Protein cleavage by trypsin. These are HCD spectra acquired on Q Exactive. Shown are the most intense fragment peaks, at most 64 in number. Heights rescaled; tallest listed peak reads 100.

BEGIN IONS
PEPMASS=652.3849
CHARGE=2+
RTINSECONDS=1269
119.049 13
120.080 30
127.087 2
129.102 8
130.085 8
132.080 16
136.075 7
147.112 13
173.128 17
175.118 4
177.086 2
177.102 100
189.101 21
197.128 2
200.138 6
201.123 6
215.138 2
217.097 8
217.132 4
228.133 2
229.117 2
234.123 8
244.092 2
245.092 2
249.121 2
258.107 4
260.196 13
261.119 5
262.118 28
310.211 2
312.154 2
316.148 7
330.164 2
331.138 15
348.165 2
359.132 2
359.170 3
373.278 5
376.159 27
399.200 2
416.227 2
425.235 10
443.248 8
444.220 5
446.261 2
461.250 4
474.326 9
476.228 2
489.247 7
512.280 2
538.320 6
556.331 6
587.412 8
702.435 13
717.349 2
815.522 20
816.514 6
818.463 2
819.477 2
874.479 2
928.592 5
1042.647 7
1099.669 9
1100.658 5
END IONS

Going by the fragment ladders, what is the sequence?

Neutral precursor mass: 1302.755 Da, from m/z 652.3849 at charge 2+.

y ladder as read from the C-terminus, with water plus a proton (19.018) as the base:
y1 147.112: +128.094 = K
y2 260.196: +113.084 = L/I
y3 373.278: +113.082 = L/I
y4 474.326: +101.048 = T
y5 587.412: +113.086 = L/I
y6 702.435: +115.023 = D
y7 815.522: +113.087 = L/I
y9 1042.647: +227.125 = a gap that may be A + R, or L/I + N, or Q + V (this step gives no order)
y10 1099.669: +57.022 = G
Whole peptide (MH+) minus the last y ion: 204.09 = F with the terminal +57.02

For the b series, read from the N-terminus and start from a proton (1.007):
b2 262.118: +261.111 = a gap that may be F + N (this step gives no order)
b3 376.159: +114.041 = N
b4 489.247: +113.088 = L/I
b6 717.349: +228.102 = a gap that may be D + L/I, or E + V, or M + P, or N + N (this step gives no order)

The matching sequence is (+57.02)-FGNILDITIIK, which has a calculated mass of 1302.755 Da. Note that the steps do not separate L from I.

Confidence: highly likely, 85%
Ion assignments:
147.112 → y1
260.196 → y2
373.278 → y3
474.326 → y4
587.412 → y5
702.435 → y6
815.522 → y7
1042.647 → y9
1099.669 → y10
262.118 → b2
376.159 → b3
489.247 → b4
717.349 → b6
129.102 → y1-H2O
130.085 → y1-NH3
359.132 → b3-NH3
177.102 → a1
234.123 → a2
348.165 → a3
461.250 → a4
197.128 → IT-H2O internal
200.138 → NI-CO internal
201.123 → LD-CO internal
215.138 → IT internal
228.133 → NI internal
229.117 → LD internal
312.154 → DIT-H2O internal
330.164 → DIT internal
443.248 → LDIT internal
120.080 → imm. F